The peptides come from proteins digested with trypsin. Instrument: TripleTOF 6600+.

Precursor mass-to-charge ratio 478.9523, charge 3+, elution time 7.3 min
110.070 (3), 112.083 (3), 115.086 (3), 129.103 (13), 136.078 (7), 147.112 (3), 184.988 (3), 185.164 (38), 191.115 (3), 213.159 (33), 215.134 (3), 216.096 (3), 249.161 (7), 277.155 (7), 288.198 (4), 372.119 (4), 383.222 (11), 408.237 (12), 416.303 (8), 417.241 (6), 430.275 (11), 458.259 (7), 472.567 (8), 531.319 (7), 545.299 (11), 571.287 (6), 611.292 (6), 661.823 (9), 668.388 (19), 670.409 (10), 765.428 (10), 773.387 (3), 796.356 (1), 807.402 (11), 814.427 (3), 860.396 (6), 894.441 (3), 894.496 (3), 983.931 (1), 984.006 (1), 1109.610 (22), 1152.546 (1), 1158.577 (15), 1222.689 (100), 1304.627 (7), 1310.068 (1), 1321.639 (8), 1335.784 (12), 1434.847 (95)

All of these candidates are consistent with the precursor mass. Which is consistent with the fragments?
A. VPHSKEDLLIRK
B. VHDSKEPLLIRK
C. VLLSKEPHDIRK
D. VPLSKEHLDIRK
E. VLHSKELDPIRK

Candidate C. Matching b and y ions: 4 for A, 4 for B, 12 for C, 5 for D and 6 for E.

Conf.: very strong, 99%
Annotation:
110.07  Imm-H
129.10  y1-H2O
147.11  y1
185.16  a2
213.16  b2
383.22  y6++
408.24  y10+++
416.30  y3
458.26  int(LSKE)
531.32  y4
668.39  y5
670.41  b6
765.43  y6
894.50  y7
1109.61  y9
1222.69  y10
1335.78  y11
1434.85  parent